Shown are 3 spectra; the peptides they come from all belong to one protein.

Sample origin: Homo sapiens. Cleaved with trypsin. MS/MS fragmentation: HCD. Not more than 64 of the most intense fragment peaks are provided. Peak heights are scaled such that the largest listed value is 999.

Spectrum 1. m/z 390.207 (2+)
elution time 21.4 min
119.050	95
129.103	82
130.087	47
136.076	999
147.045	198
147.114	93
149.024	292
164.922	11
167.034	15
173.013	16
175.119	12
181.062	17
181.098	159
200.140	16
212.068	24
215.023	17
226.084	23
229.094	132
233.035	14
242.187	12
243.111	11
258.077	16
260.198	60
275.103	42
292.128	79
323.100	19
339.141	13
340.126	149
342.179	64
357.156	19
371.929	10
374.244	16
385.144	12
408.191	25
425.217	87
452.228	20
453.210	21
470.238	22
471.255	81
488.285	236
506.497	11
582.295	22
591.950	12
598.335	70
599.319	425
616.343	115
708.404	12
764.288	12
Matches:
* YQNNIK - 99%
Fragment annotation:
119.050	95 = ?
129.103	82 = y1-18
130.087	47 = y1-17
136.076	999 = imm(Y)
147.045	198 = ?
147.114	93 = y1
149.024	292 = ?
164.922	11 = ?
167.034	15 = ?
173.013	16 = ?
175.119	12 = ?
181.062	17 = ?
181.098	159 = ?
200.140	16 = ?
212.068	24 = ?
215.023	17 = ?
226.084	23 = ?
229.094	132 = int. NN
233.035	14 = ?
242.187	12 = y2-18
243.111	11 = int. QN
258.077	16 = ?
260.198	60 = y2
275.103	42 = b2-17
292.128	79 = b2
323.100	19 = ?
339.141	13 = ?
340.126	149 = ?
342.179	64 = int. NNI
357.156	19 = int. QNN
371.929	10 = ?
374.244	16 = y3
385.144	12 = ?
408.191	25 = ?
425.217	87 = ?
452.228	20 = ?
453.210	21 = ?
470.238	22 = int. QNNI
471.255	81 = y4-17
488.285	236 = y4
506.497	11 = ?
582.295	22 = ?
591.950	12 = ?
598.335	70 = ?
599.319	425 = y5-17
616.343	115 = y5
708.404	12 = ?
764.288	12 = ?

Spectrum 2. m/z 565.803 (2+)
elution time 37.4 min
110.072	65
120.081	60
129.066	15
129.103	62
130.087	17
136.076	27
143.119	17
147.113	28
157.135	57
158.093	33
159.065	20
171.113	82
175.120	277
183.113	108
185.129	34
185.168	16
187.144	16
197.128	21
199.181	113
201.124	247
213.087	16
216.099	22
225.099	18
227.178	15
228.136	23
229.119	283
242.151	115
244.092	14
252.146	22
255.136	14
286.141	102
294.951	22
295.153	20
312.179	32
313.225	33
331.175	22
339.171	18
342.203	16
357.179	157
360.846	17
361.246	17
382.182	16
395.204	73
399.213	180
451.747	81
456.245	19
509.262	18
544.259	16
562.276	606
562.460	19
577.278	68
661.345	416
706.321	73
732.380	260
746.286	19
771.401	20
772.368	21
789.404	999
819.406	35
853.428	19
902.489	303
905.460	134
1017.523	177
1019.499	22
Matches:
* IDIGAVYSHR - 99%
Fragment annotation:
110.072	65 = imm(H)
120.081	60 = ?
129.066	15 = int. GA
129.103	62 = ?
130.087	17 = ?
136.076	27 = imm(Y)
143.119	17 = int. IG-28
147.113	28 = ?
157.135	57 = ?
158.093	33 = y1-17
159.065	20 = ?
171.113	82 = int. IG
175.120	277 = y1
183.113	108 = ?
185.129	34 = ?
185.168	16 = ?
187.144	16 = ?
197.128	21 = ?
199.181	113 = ?
201.124	247 = a2
213.087	16 = ?
216.099	22 = ?
225.099	18 = int. SH
227.178	15 = ?
228.136	23 = int. GAV
229.119	283 = b2
242.151	115 = int. IGA
244.092	14 = ?
252.146	22 = ?
255.136	14 = ?
286.141	102 = int. DIG
294.951	22 = ?
295.153	20 = y2-17
312.179	32 = y2
313.225	33 = ?
331.175	22 = y5^2
339.171	18 = ?
342.203	16 = b3
357.179	157 = int. DIGA
360.846	17 = ?
361.246	17 = ?
382.182	16 = y3-17
395.204	73 = y7^2
399.213	180 = y3
451.747	81 = y8^2
456.245	19 = ?
509.262	18 = y9^2
544.259	16 = ?
562.276	606 = y4
562.460	19 = ?
577.278	68 = ?
661.345	416 = y5
706.321	73 = ?
732.380	260 = ?
746.286	19 = ?
771.401	20 = ?
772.368	21 = ?
789.404	999 = y7
819.406	35 = ?
853.428	19 = ?
902.489	303 = y8
905.460	134 = ?
1017.523	177 = y9
1019.499	22 = ?

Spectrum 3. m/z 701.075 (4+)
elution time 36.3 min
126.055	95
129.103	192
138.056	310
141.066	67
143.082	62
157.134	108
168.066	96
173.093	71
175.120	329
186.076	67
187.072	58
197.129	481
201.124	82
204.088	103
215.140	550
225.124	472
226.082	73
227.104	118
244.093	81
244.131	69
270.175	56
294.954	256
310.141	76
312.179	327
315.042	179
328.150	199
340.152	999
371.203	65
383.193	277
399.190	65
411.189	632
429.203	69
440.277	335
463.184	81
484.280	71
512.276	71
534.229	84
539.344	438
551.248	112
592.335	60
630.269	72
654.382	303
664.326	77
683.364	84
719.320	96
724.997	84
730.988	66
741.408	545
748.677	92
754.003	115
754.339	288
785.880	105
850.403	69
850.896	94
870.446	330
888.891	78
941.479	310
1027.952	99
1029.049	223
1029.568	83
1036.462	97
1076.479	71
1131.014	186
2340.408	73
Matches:
* ELDAISTNEEEKEENEAESDVKHR - 99%
Fragment annotation:
126.055	95 = ?
129.103	192 = ?
138.056	310 = ?
141.066	67 = ?
143.082	62 = ?
157.134	108 = ?
168.066	96 = ?
173.093	71 = ?
175.120	329 = y1
186.076	67 = ?
187.072	58 = int. DA
197.129	481 = ?
201.124	82 = int. IS
204.088	103 = ?
215.140	550 = a2
225.124	472 = b2-18
226.082	73 = int. NE-18
227.104	118 = ?
244.093	81 = int. NE
244.131	69 = ?
270.175	56 = y4^2
294.954	256 = ?
310.141	76 = ?
312.179	327 = y2
315.042	179 = ?
328.150	199 = ?
340.152	999 = b3-18
371.203	65 = y6^2
383.193	277 = ?
399.190	65 = ?
411.189	632 = b4-18
429.203	69 = b4
440.277	335 = y3
463.184	81 = ?
484.280	71 = ?
512.276	71 = ?
534.229	84 = ?
539.344	438 = y4
551.248	112 = ?
592.335	60 = ?
630.269	72 = ?
654.382	303 = ?
664.326	77 = ?
683.364	84 = ?
719.320	96 = ?
724.997	84 = y18^3
730.988	66 = ?
741.408	545 = y6
748.677	92 = ?
754.003	115 = y19^3
754.339	288 = y19^3 iso1
785.880	105 = y13^2
850.403	69 = y14^2
850.896	94 = ?
870.446	330 = y7
888.891	78 = ?
941.479	310 = y8
1027.952	99 = y17-17^2
1029.049	223 = ?
1029.568	83 = ?
1036.462	97 = y17^2
1076.479	71 = ?
1131.014	186 = ?
2340.408	73 = ?

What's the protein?
DNA primase small subunit (PRIM1, P49642).

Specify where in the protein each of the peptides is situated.
IDIGAVYSHR (78-87), YQNNIK (279-284), ELDAISTNEEEKEENEAESDVKHR (356-379).

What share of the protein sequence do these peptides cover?
40 out of 420 residues (10%).